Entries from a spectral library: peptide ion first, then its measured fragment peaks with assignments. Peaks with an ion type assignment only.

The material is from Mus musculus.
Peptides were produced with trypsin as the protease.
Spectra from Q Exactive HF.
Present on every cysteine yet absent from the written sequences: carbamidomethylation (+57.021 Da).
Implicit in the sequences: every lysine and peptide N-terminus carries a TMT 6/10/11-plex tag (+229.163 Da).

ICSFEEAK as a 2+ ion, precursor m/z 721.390
mz 120.081 | rel 7 | annotation immonium F
mz 230.170 | rel 100 | annotation cleaved tag
mz 315.259 | rel 14 | annotation a1+
mz 343.254 | rel 12 | annotation b1+
mz 376.276 | rel 19 | annotation y1+
mz 447.313 | rel 13 | annotation y2+
mz 475.290 | rel 4 | annotation a2+
mz 503.286 | rel 7 | annotation b2+
mz 562.323 | rel 4 | annotation a3+
mz 576.355 | rel 5 | annotation y3+
mz 590.317 | rel 7 | annotation b3+
mz 709.390 | rel 5 | annotation a4+
mz 737.385 | rel 5 | annotation b4+
mz 838.431 | rel 4 | annotation a5+
mz 852.469 | rel 3 | annotation y5+
mz 866.428 | rel 8 | annotation b5+
mz 995.474 | rel 7 | annotation b6+
mz 1099.528 | rel 4 | annotation y7+
Match confidence: 0.90

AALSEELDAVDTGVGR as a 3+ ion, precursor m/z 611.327
mz 102.056 | rel 54 | annotation immonium E
mz 158.093 | rel 13 | annotation y1-NH3+
mz 159.077 | rel 11 | annotation int(TG)
mz 175.119 | rel 23 | annotation y1+
mz 187.071 | rel 9 | annotation int(DA)
mz 199.072 | rel 12 | annotation int(SE-H2O)
mz 215.114 | rel 16 | annotation y2-NH3+
mz 217.082 | rel 10 | annotation int(SE)
mz 229.119 | rel 16 | annotation int(LD)
mz 230.170 | rel 28 | annotation cleaved tag
mz 232.141 | rel 12 | annotation y2+
mz 241.082 | rel 9 | annotation int(EE-H2O)
mz 259.093 | rel 9 | annotation int(EE)
mz 301.208 | rel 24 | annotation b1+
mz 344.250 | rel 9 | annotation a2+
mz 372.245 | rel 54 | annotation b2+
mz 388.231 | rel 18 | annotation y4+
mz 457.334 | rel 12 | annotation a3+
mz 485.329 | rel 70 | annotation b3+
mz 489.279 | rel 100 | annotation y5+
mz 554.351 | rel 31 | annotation b4-H2O+
mz 572.361 | rel 49 | annotation b4+
mz 604.306 | rel 62 | annotation y6+
mz 673.410 | rel 22 | annotation a5+
mz 683.393 | rel 16 | annotation b5-H2O+
mz 701.405 | rel 91 | annotation b5+
mz 703.373 | rel 29 | annotation y7+
mz 774.412 | rel 30 | annotation y8+
mz 802.452 | rel 22 | annotation a6+
mz 812.435 | rel 8 | annotation b6-H2O+
mz 830.448 | rel 95 | annotation b6+
mz 889.439 | rel 32 | annotation y9+
mz 1058.559 | rel 14 | annotation b8+
Match confidence: 0.99